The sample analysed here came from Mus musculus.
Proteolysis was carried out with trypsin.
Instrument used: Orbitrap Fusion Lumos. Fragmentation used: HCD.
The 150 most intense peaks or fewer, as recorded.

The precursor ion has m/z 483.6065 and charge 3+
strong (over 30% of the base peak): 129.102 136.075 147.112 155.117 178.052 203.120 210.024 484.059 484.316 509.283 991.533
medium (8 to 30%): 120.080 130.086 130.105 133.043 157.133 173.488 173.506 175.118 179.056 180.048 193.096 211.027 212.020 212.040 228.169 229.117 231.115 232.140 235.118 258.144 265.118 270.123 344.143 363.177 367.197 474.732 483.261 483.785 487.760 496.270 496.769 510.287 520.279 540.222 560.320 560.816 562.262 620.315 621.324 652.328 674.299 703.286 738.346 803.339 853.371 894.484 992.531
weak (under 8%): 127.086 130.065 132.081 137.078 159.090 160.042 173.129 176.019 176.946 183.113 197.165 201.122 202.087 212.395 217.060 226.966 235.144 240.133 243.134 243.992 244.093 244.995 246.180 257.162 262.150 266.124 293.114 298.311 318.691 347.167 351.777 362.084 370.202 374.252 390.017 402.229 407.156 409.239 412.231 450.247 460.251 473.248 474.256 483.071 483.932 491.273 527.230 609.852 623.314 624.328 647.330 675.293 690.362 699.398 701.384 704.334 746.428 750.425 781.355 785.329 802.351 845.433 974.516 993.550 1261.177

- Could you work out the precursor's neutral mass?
  1447.798 Da, i.e. (m/z − 1.00728) × 3.

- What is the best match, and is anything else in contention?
  VMVKPGSIQPHQK
Confidence: 99%

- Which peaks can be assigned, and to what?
  y1-H2O 129.102; y1-NH3 130.086; y1-H2O isotope 130.105; y1 147.112; a2 203.120; b2 231.115; y2-H2O 257.162; y2-NH3 258.144; int QPH 363.177; y3 412.231; y9-NH3^2+ 487.760; y4-H2O 491.273; y9^2+ 496.270; y9^2+ isotope 496.769; y4 509.283; y4 isotope 510.287; y10^2+ 560.320; y11^2+ 609.852; y5-NH3 620.315; y6 750.425; y8 894.484; y9-NH3 974.516; y9 991.533; y9 isotope 992.531

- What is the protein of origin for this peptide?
  Elongation factor Tu, mitochondrial (Tufm, Q8BFR5), residues 339 to 351.

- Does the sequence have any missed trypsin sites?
  None were missed.

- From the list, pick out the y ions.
  y1, y3, y4, y6, y8, y9, y10 and y11.

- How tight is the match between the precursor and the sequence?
  Theoretical m/z = 483.6063, thus error = +0.5 ppm.